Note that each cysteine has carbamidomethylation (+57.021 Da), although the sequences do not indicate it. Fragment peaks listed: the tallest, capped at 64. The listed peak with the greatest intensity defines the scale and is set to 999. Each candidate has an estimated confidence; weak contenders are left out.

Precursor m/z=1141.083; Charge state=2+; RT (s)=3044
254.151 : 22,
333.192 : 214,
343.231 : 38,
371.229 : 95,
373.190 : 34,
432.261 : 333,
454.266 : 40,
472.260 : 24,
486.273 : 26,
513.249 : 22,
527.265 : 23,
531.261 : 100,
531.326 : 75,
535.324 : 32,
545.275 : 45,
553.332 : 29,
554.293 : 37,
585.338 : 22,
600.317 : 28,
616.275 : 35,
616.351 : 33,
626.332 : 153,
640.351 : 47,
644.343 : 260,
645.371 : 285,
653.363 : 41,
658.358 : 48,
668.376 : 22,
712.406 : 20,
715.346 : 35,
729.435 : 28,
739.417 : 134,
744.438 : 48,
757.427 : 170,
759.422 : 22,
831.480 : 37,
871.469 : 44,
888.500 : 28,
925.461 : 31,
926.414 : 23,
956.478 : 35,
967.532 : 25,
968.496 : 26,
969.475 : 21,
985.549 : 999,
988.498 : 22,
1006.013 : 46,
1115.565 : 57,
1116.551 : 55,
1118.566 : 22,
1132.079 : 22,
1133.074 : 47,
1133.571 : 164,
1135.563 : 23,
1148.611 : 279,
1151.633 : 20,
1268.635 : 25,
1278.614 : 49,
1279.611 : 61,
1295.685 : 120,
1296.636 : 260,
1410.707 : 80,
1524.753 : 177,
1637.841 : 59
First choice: ATVVCLINDFYPGSVNVVWK
Est. probability: 99%
Modified residues: only the fixed ones
Monoisotopic mass: 2280.1613 Da
Bonds covered: 15 of 19
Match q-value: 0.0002
Protein's organism: Ovis aries
Measured neutral mass: 2280.151 Da
Stretches of unproven order: A1-V4, W19-K20
Fragment assignments: 333.192 -> y_2; 432.261 -> y_3; 531.326 -> y_4; 645.371 -> y_5; 744.438 -> y_6; 831.480 -> y_7; 888.500 -> y_8; 985.549 -> y_9; 1148.611 -> y_10; 1295.685 -> y_11; 1410.707 -> y_12; 1524.753 -> y_13; 1637.841 -> y_14; 371.229 -> b_4; 531.261 -> b_5; 644.343 -> b_6; 757.427 -> b_7; 871.469 -> b_8; 1133.571 -> b_10; 1296.636 -> b_11; 967.532 -> y_9-H2O; 254.151 -> b_3-H2O; 513.249 -> b_5-H2O; 626.332 -> b_6-H2O; 739.417 -> b_7-H2O; 968.496 -> b_9-H2O; 969.475 -> b_9-NH3; 1115.565 -> b_10-H2O; 1116.551 -> b_10-NH3; 1278.614 -> b_11-H2O; 1279.611 -> b_11-NH3; 616.351 -> a_6; 729.435 -> a_7; 1268.635 -> a_11; 1132.079 -> prec-H2O 2+; 373.190 -> int VCL; 472.260 -> int VVCL; 486.273 -> int VCLI; 554.293 -> int PGSVNV

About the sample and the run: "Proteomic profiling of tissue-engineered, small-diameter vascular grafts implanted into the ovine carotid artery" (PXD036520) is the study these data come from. Sample origin: Ovis aries. enzyme=trypsin. Spectrometer: timsTOF Pro.